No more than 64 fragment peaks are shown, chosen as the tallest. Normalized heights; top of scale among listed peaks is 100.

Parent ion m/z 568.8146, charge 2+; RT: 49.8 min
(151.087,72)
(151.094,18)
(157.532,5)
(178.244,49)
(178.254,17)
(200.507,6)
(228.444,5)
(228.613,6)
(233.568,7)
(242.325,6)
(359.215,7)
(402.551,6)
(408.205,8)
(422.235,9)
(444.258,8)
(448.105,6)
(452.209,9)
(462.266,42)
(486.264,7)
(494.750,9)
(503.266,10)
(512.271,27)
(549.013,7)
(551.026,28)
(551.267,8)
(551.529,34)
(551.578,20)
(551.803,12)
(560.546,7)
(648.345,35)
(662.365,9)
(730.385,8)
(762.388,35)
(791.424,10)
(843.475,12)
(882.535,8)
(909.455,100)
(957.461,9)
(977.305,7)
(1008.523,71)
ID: KVFNWSSRL (very high)
Calculated monoisotopic mass: 1135.6138 Da
Mass error: +0.7 ppm
Share of listed intensity explained: 41%
Cleavages seen: 6 of 8
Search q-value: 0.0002
Neutral mass: 1135.615 Da
Order not shown by the fragments: F3-N4, S7-R8
Peak identities: y4 (462.266); y5 +W (648.345); y7 +FN (909.455); y8 +V (1008.523); b6 (762.388); b8 2+ +SR (503.266); y4-H2O (444.258); b8-NH3 2+ (494.750)

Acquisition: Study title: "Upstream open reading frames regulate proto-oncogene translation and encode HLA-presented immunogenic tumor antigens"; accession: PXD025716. Sample: Homo sapiens. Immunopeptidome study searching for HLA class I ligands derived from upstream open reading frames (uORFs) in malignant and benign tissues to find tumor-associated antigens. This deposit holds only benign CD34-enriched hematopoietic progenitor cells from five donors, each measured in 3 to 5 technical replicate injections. HLA class I immunoaffinity purification with pan-HLA antibody W6/32 from CD34-enriched progenitor cells; peptides separated on 25 cm PepMap nano-LC column, 90 min gradient, Orbitrap Fusion Lumos, data-dependent top-speed CID, m/z 400–650. Conditions of this sample: material: CD34-enriched hematopoietic progenitor cells from mobilized blood; clinical group: benign (no hematological malignancy); extract: HLA class I peptides (W6/32 immunoaffinity); method: nano-LC-MS/MS, Orbitrap Fusion Lumos, CID, positive. Data were acquired on peptides that had not been treated with a protease. Fragment ions were generated by CID.